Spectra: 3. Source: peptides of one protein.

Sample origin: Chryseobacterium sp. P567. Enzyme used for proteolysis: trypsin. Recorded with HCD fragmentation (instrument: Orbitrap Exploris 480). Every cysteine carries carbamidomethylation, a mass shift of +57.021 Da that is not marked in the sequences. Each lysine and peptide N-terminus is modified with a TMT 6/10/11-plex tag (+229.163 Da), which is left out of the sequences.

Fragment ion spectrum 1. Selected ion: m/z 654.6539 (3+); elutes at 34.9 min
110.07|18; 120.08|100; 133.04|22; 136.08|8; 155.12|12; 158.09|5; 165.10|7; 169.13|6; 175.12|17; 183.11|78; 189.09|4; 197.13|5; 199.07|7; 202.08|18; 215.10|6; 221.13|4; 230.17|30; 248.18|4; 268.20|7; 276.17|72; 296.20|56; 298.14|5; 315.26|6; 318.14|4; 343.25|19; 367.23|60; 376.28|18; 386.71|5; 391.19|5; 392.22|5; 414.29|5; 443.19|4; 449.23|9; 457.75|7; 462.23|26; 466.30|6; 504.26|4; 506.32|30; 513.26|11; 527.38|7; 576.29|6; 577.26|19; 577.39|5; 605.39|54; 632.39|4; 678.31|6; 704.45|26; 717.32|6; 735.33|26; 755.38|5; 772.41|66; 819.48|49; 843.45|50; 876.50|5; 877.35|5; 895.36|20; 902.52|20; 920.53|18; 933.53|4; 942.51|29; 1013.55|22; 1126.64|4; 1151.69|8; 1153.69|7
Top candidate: IYVVDTFCGTN(+0.98)ADTR (0.99)
Matched peaks: 120.08 -> imm F; 276.17 -> y2; 605.39 -> b3; 819.48 -> b5; 230.17 -> whole tag; 506.32 -> b2; 735.33 -> y7; 462.23 -> y4; 704.45 -> b4; 133.04 -> imm C(cam); 902.52 -> b6-H2O; 895.36 -> y8; 577.26 -> y5; 343.25 -> b1; 920.53 -> b6; 175.12 -> y1; 136.08 -> imm Y; 315.26 -> a1; 678.31 -> y6; 717.32 -> y7-H2O; 215.10 -> internal VD; 391.19 -> y3; 577.39 -> a3; 877.35 -> y8-H2O; 158.09 -> y1-NH3

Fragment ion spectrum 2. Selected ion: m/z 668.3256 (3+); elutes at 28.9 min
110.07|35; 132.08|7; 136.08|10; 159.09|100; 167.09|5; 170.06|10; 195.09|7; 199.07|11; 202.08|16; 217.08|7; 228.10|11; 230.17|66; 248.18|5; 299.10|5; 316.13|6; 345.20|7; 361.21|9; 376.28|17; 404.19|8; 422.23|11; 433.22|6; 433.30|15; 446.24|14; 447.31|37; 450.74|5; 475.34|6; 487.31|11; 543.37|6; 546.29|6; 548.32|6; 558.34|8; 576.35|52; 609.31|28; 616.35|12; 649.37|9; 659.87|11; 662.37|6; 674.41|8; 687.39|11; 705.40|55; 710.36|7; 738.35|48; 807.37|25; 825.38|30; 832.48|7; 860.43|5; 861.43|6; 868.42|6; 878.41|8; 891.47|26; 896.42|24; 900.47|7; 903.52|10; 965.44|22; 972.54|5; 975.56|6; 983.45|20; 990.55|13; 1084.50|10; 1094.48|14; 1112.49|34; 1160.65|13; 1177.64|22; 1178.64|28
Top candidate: DTYESASEWEEKA (0.99)
Matched peaks: 159.09 -> imm W; 230.17 -> whole tag; 705.40 -> y4; 576.35 -> y3; 738.35 -> b4; 447.31 -> y2; 1112.49 -> b8; 825.38 -> b5; 609.31 -> b3; 891.47 -> y5; 807.37 -> b5-H2O; 896.42 -> b6; 965.44 -> b7-H2O; 983.45 -> b7; 446.24 -> b2; 1094.48 -> b8-H2O; 616.35 -> internal EEK; 487.31 -> internal EK; 199.07 -> internal ES-H2O; 687.39 -> y4-H2O; 1084.50 -> a8; 136.08 -> imm Y; 878.41 -> b6-H2O; 558.34 -> y3-H2O; 710.36 -> a4; 345.20 -> b1; 217.08 -> internal ES; 868.42 -> a6; 316.13 -> internal EW

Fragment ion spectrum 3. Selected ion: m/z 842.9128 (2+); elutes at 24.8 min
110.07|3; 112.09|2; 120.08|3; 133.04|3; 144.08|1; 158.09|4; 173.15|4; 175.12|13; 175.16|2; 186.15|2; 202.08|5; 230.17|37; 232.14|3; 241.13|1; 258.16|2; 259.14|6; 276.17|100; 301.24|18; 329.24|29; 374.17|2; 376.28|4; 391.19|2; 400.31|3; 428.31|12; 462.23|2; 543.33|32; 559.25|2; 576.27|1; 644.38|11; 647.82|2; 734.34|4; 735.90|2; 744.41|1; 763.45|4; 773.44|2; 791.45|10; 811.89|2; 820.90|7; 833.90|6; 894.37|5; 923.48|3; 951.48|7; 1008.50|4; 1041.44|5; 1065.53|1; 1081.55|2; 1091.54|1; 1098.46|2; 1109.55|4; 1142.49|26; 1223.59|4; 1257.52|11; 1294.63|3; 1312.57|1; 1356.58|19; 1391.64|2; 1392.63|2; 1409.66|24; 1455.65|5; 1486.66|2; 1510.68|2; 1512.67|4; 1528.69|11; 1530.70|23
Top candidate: VVDTFCGTNADTR (0.99)
Matched peaks: 276.17 -> y2; 230.17 -> whole tag; 543.33 -> b3; 329.24 -> b1; 1142.49 -> y10; 1409.66 -> b11; 1356.58 -> y12; 301.24 -> a1; 175.12 -> y1; 428.31 -> b2; 1257.52 -> y11; 644.38 -> b4; 791.45 -> b5; 951.48 -> b6; 833.90 -> prec-H2O++; 259.14 -> y2-NH3; 1041.44 -> y9; 894.37 -> y8; 734.34 -> y7; 1109.55 -> b8; 1223.59 -> b9; 1008.50 -> b7; 158.09 -> y1-NH3; 763.45 -> a5; 923.48 -> a6; 120.08 -> imm F; 1294.63 -> b10; 400.31 -> a2; 133.04 -> imm C(cam); 773.44 -> b5-H2O; 374.17 -> y3-NH3; 1392.63 -> b11-NH3; 112.09 -> imm R-NH3; 559.25 -> y5-NH3; 391.19 -> y3; 1081.55 -> a8; 462.23 -> y4; 1391.64 -> b11-H2O; 258.16 -> y2-H2O; 576.27 -> y5; 1091.54 -> b8-H2O

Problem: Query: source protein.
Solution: Phosphoenolpyruvate carboxykinase (ATP) (pckA, A0A411DR61, Chryseobacterium indologenes).

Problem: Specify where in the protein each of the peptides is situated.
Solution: IYVVDTFCGTNADTR (112-126), VVDTFCGTNADTR (114-126), DTYESASEWEEKA (491-503).

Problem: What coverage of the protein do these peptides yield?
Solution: 28 of 538 residues, which is 5%.